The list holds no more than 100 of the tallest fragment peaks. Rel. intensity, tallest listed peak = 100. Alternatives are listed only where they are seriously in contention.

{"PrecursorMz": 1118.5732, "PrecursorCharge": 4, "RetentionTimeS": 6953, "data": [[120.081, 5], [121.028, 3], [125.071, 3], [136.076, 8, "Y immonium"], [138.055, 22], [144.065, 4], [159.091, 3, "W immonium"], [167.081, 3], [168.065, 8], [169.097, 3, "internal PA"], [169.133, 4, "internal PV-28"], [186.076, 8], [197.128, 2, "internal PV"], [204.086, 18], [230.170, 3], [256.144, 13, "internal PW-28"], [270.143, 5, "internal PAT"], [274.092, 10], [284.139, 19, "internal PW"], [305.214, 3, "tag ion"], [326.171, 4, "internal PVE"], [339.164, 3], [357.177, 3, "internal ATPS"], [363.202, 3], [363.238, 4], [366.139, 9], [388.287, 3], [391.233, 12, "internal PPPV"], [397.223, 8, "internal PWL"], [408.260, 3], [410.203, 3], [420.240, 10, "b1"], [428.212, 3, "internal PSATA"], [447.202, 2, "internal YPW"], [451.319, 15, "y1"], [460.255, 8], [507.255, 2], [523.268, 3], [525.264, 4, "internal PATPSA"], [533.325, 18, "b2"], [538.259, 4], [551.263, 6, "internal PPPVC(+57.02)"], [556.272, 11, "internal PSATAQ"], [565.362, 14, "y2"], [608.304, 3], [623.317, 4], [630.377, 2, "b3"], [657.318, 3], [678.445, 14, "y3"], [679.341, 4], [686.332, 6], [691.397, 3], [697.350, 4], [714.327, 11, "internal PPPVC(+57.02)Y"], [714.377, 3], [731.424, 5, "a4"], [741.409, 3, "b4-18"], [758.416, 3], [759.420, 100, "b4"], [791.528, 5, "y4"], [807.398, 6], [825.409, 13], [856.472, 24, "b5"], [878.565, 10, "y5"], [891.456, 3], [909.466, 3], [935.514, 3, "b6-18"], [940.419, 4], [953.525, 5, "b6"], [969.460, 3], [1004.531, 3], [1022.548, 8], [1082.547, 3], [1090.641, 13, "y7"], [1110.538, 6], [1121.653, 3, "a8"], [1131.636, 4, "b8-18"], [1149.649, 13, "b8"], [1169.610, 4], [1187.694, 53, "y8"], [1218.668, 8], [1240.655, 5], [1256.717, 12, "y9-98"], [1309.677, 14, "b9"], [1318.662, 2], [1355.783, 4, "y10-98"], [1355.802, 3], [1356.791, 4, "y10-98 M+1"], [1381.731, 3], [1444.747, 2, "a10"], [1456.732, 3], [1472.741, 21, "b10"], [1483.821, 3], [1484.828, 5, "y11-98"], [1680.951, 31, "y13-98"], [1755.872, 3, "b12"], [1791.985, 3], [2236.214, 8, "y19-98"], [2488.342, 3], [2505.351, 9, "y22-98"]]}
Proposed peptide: (+304.21)-DIPEPPPVC(+57.02)YPWLPATPSATAQPVEVS(+79.97)PPDSLLNK(+304.21)
Est. probability: 99%
Other candidates: -
PTMs: a TMTpro tag on the N-terminus, carbamidomethylation on C9, phosphorylation on S27 and a TMTpro tag on K35 | Formula: C189[13C]14H315N42[15N]4O62PS | Calculated monoisotopic mass: 4470.2719 Da | Precursor error: -1.8 ppm | Bond coverage: 17 of 34 | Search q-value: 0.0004 | Protein's organism: Rattus norvegicus

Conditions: Derived from Rattus norvegicus. Recorded for this sample: material: hippocampus; time: aged (70 weeks old at start); extract: phosphopeptide enrichment; tmt mix: ethanol gavage and water gavage rats; fraction: 4. The proteins underwent trypsin digestion. Acquisition instrument: Q Exactive HF.